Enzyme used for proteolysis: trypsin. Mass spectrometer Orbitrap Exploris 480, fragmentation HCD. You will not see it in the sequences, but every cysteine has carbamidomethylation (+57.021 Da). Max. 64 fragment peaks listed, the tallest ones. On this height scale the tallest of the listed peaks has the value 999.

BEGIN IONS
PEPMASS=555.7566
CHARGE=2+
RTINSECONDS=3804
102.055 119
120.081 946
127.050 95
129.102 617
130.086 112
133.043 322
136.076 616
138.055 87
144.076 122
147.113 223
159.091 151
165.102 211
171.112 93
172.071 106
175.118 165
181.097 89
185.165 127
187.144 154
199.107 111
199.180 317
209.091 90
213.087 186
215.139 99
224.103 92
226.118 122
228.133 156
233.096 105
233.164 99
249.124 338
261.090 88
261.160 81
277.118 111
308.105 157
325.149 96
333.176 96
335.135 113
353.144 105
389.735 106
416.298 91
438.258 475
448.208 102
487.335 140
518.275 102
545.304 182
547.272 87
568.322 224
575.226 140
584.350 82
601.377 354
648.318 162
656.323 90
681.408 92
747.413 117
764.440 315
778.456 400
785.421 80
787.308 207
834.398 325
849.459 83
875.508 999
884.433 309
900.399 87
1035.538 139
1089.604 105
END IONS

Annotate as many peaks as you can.
y1 +K = 147.113 | y3 +GE = 333.176 | y5 +VD = 547.272 | y6 +T = 648.318 | y7 +W = 834.398 | b2 +FE = 277.118 | y1-H2O = 129.102 | y1-NH3 = 130.086 | a2 = 249.124 | immonium E = 102.055 | immonium F = 120.081 | immonium W = 159.091

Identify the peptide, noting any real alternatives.
- FEWTVDGEK - almost certain
Further peaks fit a co-eluting peptide: NGPTLFCPPIGHVQK [z=3] - b2 = 172.071 | y5 = 568.322 | y7 = 778.456 | y8 = 875.508 | y9 = 1035.538